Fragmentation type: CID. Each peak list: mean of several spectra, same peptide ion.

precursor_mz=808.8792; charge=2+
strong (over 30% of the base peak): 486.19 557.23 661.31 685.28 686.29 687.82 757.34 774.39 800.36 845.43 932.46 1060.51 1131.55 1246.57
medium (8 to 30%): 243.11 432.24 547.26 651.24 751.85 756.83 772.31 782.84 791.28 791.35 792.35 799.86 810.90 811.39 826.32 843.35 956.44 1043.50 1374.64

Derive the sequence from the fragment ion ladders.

Converting the precursor at m/z 808.8792 (2+) to neutral mass gives 1615.744 Da.

y ions read from the C-terminal end; the starting point is water plus a proton (19.018):
y 432.24: +413.22 = residues not identified by this step
y 547.26: +115.02 = D
y 661.31: +114.05 = N
y 774.39: +113.08 = L/I
y 845.43: +71.04 = A
y 932.46: +87.03 = S
y 1060.51: +128.05 = Q
y 1131.55: +71.04 = A
y 1246.57: +115.02 = D
y 1374.64: +128.07 = Q
MH+ - last y ion: 242.11 = maybe E + L/I, or N + Q; order not shown

Reading from the N-terminal end, the b series starts at a proton (1.007):
b2 243.11: +242.10 = maybe N + Q; order not shown
b4 486.19: +243.08 = maybe D + Q, or E + N; order not shown
b5 557.23: +71.04 = A
b6 685.28: +128.05 = Q
b7 772.31: +87.03 = S
b8 843.35: +71.04 = A
b9 956.44: +113.09 = L/I

So far the sequence reads [242.10 Da]QDAQSALND[413.22 Da], with masses in place of the unread parts. I and L are not distinguished.

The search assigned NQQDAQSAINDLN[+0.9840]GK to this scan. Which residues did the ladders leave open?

Gap 242.10 -> NQ (242.102)
Gap 413.22 -> LN[+0.9840]GK (413.227)
The whole peptide comes to 1615.744 Da, against 1615.744 measured.

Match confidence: confident
Assigned peaks: 243.11 = b2, 432.24 = y4, 486.19 = b4, 547.26 = y5, 557.23 = b5, 661.31 = y6, 685.28 = b6, 687.82 = y13^2+, 751.85 = y14^2+, 772.31 = b7, 774.39 = y7, 799.86 = prec-H2O^2+, 800.36 = prec-NH3^2+, 826.32 = b8-NH3, 843.35 = b8, 845.43 = y8, 932.46 = y9, 956.44 = b9, 1043.50 = y10-NH3, 1060.51 = y10, 1131.55 = y11, 1246.57 = y12, 1374.64 = y13